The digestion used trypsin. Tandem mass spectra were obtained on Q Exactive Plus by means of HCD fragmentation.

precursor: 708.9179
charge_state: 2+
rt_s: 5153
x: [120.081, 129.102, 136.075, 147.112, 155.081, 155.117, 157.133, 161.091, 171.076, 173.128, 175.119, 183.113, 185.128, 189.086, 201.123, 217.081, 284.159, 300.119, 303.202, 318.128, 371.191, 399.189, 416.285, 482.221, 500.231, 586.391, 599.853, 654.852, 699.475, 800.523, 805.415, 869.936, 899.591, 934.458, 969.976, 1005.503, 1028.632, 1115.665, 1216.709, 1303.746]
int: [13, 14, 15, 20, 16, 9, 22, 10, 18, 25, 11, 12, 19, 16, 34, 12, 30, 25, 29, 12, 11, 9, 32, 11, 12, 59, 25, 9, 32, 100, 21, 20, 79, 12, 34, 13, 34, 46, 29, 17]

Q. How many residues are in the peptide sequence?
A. 14 residues.

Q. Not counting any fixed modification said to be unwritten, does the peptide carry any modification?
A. Nope.

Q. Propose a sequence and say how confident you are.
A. LSTSEVTLGILGVK
Confidence in the match: 0.99
Close rivals: none found

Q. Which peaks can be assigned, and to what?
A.
129.102 y1-H2O+
147.112 y1+
161.091 int(ST-CO)
171.076 int(ST-H2O)
173.128 a2+
183.113 b2-H2O+
189.086 int(ST)
201.123 b2+
217.081 int(SE)
284.159 b3-H2O+
300.119 int(TSE-H2O)
303.202 y3+
318.128 int(TSE)
371.191 b4-H2O+
416.285 y4+
500.231 b5-H2O+
586.391 y6+
599.853 y12-H2O++
699.475 y7+
800.523 y8+
899.591 y9+
1028.632 y10+
1115.665 y11+
1216.709 y12+
1303.746 y13+